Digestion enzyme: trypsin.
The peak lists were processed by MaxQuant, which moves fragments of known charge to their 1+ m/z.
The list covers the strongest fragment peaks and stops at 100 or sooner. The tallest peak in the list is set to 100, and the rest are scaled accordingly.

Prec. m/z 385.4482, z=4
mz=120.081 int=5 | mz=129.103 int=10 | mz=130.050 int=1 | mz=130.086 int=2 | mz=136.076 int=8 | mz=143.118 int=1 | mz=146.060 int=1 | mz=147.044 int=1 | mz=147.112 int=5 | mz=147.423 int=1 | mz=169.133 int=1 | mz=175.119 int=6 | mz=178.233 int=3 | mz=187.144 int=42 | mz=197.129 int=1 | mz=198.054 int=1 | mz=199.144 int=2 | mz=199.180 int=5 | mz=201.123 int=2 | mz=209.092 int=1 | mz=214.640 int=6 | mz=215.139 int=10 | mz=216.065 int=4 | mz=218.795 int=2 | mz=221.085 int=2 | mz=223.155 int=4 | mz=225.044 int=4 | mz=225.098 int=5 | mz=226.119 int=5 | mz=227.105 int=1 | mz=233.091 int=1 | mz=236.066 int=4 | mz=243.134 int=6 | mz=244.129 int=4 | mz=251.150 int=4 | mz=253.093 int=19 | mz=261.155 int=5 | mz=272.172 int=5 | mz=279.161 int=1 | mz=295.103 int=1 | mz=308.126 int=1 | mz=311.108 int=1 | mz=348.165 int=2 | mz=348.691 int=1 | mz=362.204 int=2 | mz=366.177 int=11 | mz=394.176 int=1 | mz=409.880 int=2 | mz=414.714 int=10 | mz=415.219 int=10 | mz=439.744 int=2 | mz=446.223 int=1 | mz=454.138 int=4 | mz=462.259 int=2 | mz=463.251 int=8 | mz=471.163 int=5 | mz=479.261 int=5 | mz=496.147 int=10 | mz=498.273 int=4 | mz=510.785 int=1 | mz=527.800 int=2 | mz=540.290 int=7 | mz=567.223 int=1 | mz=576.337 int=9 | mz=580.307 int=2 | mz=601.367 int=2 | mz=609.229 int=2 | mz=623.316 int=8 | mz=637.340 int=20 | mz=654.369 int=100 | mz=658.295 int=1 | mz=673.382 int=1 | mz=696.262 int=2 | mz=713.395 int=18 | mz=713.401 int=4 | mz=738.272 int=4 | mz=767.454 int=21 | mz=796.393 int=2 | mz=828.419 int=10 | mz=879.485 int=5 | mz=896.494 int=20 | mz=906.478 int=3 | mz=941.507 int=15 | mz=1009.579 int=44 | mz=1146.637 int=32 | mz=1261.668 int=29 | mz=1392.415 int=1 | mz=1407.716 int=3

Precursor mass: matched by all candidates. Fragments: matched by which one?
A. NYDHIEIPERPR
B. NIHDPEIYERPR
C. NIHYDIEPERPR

NYDHIEIPERPR, choice A.

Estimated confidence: confident
Explained peaks:
175.119  y1
272.172  y2
214.640  y3++
279.161  y4++
654.369  y5
218.795  y5+++
767.454  y6
896.494  y7
1009.579  y8
1146.637  y9
1261.668  y10
540.290  y4-NH3
637.340  y5-NH3
439.744  y7-H2O++
209.092  internal-PE-H2O
215.139  internal-IE-CO
223.155  internal-HI-CO
225.098  internal-DH-CO
227.105  internal-PE
243.134  internal-IE
251.150  internal-HI
253.093  internal-DH
366.177  internal-DHI
136.076  imm(Y)